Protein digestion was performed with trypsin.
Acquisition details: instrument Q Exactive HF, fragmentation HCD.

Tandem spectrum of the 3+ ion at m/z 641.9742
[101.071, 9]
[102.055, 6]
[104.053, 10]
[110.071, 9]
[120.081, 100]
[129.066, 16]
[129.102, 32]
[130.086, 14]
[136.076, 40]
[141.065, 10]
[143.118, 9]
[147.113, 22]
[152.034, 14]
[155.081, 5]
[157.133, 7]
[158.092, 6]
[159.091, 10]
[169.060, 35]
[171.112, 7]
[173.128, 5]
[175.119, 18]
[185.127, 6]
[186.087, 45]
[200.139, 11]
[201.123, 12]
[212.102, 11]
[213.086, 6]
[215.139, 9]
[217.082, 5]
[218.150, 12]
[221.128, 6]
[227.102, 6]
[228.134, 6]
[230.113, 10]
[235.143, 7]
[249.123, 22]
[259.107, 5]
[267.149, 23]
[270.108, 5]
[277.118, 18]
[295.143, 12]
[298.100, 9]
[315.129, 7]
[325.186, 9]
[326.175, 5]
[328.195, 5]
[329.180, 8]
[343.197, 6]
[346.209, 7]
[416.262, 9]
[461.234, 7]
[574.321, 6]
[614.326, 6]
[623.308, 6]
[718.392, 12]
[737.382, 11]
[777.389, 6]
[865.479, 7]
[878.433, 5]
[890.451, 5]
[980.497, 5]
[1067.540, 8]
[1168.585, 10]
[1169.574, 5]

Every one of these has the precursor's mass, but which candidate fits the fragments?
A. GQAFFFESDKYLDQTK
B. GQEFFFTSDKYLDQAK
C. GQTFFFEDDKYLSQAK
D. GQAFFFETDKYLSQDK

B

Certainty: 99%
Peak labels: 147.113 = y1; 218.150 = y2; 346.209 = y3; 461.234 = y4; 574.321 = y5; 737.382 = y6; 865.479 = y7; 980.497 = y8; 1067.540 = y9; 1168.585 = y10; 186.087 = b2; 315.129 = b3; 129.102 = y1-H2O; 130.086 = y1-NH3; 200.139 = y2-H2O; 201.123 = y2-NH3; 328.195 = y3-H2O; 329.180 = y3-NH3; 169.060 = b2-NH3; 298.100 = b3-NH3; 158.092 = a2; 221.128 = internal FT-CO; 249.123 = internal FT; 259.107 = internal EF-H2O; 267.149 = internal FF-CO; 277.118 = internal EF; 295.143 = internal FF; 101.071 = Q immonium; 102.055 = E immonium; 120.081 = F immonium; 136.076 = Y immonium